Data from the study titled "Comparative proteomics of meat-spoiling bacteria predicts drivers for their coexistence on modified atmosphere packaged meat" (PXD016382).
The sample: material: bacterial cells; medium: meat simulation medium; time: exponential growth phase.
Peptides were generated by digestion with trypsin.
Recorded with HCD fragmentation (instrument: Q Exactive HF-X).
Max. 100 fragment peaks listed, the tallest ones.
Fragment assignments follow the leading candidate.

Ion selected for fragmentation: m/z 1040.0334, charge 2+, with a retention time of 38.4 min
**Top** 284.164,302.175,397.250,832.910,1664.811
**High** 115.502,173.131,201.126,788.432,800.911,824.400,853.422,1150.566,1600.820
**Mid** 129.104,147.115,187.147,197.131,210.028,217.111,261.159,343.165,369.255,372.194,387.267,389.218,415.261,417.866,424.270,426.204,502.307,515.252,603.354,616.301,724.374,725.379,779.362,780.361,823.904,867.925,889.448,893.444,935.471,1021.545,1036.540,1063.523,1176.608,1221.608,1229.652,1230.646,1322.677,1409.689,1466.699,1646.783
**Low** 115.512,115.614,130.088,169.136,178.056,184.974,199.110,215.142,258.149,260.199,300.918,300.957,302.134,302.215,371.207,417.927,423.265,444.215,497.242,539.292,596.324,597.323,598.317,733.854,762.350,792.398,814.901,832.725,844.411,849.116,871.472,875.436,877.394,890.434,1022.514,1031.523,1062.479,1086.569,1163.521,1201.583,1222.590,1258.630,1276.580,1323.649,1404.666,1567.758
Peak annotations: 129.104 [y1-H2O], 130.088 [y1-NH3], 147.115 [y1], 173.131 [a2], 187.147 [TI-CO internal], 197.131 [TI-H2O internal], 199.110 [PT internal], 201.126 [b2], 215.142 [TI internal], 261.159 [y2], 284.164 [b3-H2O], 302.175 [b3], 343.165 [PTGS internal], 371.207 [y3-H2O], 372.194 [y3-NH3], 387.267 [a4], 389.218 [y3], 397.250 [b4-H2O], 415.261 [b4], 444.215 [PTGST internal], 502.307 [y4], 515.252 [PTGSTA internal], 603.354 [y5], 733.854 [y14++], 788.432 [y7], 800.911 [y16-CH4SO++], 823.904 [y16-H2O++], 824.400 [y16-NH3++], 832.910 [y16++], 871.472 [y8-CH4SO], 889.448 [y17++], 935.471 [y8], 1031.523 [prec-NH3++], 1063.523 [y9], 1086.569 [y10-CH4SO], 1150.566 [y10], 1221.608 [y11], 1409.689 [y13], 1466.699 [y14], 1567.758 [y15], 1600.820 [y16-CH4SO], 1646.783 [y16-H2O], 1664.811 [y16]
Interpretation: TVTIPTGSTASQM(+15.99)GQTLQNK
Probability: 0.99
PTMs: oxidation on M13
Calculated monoisotopic mass: 2078.0314 Da
Error: +10.0 ppm
Matched intensity: 73%
Protein: Endolytic transglycosylase MltG (KII88_02315, A0AB35FY68)
Protein's organism: Leuconostoc gelidum
Measured neutral mass: 2078.052 Da
Residues the ladder does not order: T1-V2, S8-T9, G14-Q15